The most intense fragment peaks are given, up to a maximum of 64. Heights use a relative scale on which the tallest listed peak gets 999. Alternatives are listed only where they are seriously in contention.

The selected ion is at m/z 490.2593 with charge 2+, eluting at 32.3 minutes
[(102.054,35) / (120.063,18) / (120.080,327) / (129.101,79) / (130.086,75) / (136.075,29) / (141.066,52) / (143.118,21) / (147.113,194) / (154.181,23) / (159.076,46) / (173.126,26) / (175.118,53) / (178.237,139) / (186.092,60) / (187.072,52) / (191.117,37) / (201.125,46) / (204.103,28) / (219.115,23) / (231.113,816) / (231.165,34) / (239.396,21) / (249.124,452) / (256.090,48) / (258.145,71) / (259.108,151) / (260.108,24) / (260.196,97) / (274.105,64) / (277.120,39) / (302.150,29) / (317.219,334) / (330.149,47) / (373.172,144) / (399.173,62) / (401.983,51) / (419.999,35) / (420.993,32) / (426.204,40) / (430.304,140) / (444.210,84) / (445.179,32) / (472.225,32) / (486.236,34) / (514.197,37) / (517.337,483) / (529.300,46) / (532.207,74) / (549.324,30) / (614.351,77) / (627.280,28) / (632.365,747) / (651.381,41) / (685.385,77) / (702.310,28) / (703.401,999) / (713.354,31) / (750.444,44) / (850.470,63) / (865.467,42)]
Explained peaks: y1 +K = 147.113 | y2 +I = 260.196 | y3 +G = 317.219 | y4 +L = 430.304 | y5 +S = 517.337 | y6 +D = 632.365 | y7 +A = 703.401 | y8 +F = 850.470 | b2 +EF = 277.120 | y1-H2O = 129.101 | y1-NH3 = 130.086 | y6-H2O = 614.351 | y7-H2O = 685.385 | b2-H2O = 259.108 | b3-H2O = 330.149 | b5-H2O = 532.207 | b7-H2O = 702.310 | a1 = 102.054 | a2 = 249.124 | int. AD-CO = 159.076 | int. AD = 187.072 | int. FA-CO = 191.117 | int. SL = 201.125 | int. FA = 219.115 | int. SLG = 258.145 | int. ADS = 274.105 | int. DSLG = 373.172 | imm(F) = 120.080
Assignment: EFADSLGIK
Match probability: 99%
PTMs: none
Calculated monoisotopic mass: 978.5022 Da
Precursor error: +1.9 ppm
Explained intensity: 70%
Cleavages seen: 8 of 8
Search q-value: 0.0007

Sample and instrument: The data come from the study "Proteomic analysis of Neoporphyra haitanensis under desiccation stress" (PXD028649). The biological material was derived from Pyropia haitanensis. Conditions of this sample: material: thalli; treatment: desiccation to 5% relative water content. The proteins had been digested by trypsin. Tandem mass spectra were obtained on Orbitrap Fusion Lumos by means of HCD fragmentation.